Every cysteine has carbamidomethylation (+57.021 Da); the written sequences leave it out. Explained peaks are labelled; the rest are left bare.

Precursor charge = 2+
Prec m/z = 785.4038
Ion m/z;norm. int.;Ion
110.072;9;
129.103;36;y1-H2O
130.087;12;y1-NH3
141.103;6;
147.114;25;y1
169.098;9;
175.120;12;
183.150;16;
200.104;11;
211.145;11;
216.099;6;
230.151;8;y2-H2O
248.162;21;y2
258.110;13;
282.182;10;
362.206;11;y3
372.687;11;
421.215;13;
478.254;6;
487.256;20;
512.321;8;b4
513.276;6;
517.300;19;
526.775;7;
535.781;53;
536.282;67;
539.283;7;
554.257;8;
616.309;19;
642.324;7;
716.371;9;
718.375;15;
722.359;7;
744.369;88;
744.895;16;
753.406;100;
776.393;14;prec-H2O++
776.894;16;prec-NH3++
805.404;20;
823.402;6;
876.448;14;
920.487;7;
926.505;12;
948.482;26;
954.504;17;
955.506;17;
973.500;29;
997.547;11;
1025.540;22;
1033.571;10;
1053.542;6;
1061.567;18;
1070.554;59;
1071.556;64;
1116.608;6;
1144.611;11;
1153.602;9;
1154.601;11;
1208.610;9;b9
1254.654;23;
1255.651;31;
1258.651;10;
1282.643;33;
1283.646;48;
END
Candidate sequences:
* LLREYQELM(+31.99)NTK 35%

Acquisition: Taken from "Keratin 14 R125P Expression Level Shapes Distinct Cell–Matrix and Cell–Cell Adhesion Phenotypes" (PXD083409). Organism(s): Homo sapiens. Sample conditions: material: integrin adhesion complexes from keratinocytes; time: 72 h culture; extract: DTBP-crosslinked integrin adhesion complex isolation, in-gel trypsin digestion. The peptides result from digestion with trypsin. MS used: Q Exactive HF.